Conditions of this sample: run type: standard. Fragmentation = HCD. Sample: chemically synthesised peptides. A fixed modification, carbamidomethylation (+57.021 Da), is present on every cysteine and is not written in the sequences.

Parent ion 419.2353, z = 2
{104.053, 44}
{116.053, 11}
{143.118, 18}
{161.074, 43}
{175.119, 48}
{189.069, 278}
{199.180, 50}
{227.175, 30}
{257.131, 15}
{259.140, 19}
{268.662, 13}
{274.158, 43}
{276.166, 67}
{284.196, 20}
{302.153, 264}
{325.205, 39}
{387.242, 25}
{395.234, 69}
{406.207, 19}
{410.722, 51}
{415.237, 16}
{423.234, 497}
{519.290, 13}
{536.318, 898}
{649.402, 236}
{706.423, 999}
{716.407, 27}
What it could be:
1. MGILFTR (secure)
Molecular formula: C38H64N10O9S; Explained intensity: 96%; Precursor neutral mass: 836.456 Da; Residues the ladder does not order: none
Ions assigned:
m/z 175.119: y1
m/z 276.166: y2
m/z 423.234: y3
m/z 536.318: y4
m/z 268.662: y4^2
m/z 649.402: y5
m/z 325.205: y5^2
m/z 706.423: y6
m/z 189.069: b2
m/z 302.153: b3
m/z 415.237: b4
m/z 259.140: y2-NH3
m/z 406.207: y3-NH3
m/z 519.290: y4-NH3
m/z 161.074: a2
m/z 274.158: a3
m/z 387.242: a4
m/z 410.722: precursor-NH3^2
m/z 199.180: internal IL-CO
m/z 227.175: internal IL
m/z 284.196: internal GIL
m/z 104.053: imm. M